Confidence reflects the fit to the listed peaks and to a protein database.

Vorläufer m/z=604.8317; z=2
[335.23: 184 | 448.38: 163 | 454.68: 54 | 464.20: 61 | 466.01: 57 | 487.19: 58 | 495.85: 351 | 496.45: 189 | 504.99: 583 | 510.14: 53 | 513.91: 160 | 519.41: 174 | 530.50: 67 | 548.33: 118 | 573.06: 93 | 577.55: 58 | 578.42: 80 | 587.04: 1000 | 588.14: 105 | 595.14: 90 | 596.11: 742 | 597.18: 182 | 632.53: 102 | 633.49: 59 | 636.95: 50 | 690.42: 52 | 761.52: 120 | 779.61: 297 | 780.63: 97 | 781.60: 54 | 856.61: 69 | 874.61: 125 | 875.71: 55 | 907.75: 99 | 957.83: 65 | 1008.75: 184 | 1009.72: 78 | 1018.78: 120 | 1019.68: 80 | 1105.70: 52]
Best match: LSTQM(ox)LALTSK
Posterior probability: 99%
Runners-up: none in contention
Modified residues: oxidation on M5
Precursor mass error: +0.5 ppm
Share of listed intensity explained: 57%
Bond coverage: 8 of 10
Order not fixed by the main ion series: T9-K11
Labelled peaks: 335.23 (y3); 448.38 (y4); 495.85 (y9-H2O^2); 504.99 (y9^2); 519.41 (y5); 548.33 (y10^2); 577.55 (b5); 596.11 (precursor-H2O^2); 632.53 (y6); 690.42 (b6); 761.52 (b7); 779.61 (y7); 780.63 (y7 13C); 856.61 (b8-H2O); 874.61 (b8); 875.71 (b8 13C); 907.75 (y8); 1008.75 (y9); 1009.72 (y9 13C)

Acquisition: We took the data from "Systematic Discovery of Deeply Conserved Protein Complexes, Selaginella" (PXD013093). Taxon: Selaginella moellendorffii. The sample: run type: fraction series; material: green tissue; extract: native protein extract, size exclusion chromatography; fraction: SEC fraction 33. The protein sample was treated with trypsin for digestion. Mass spectrometer: Orbitrap Fusion Lumos. Fragment masses are of low resolution, good to about 0.5 m/z.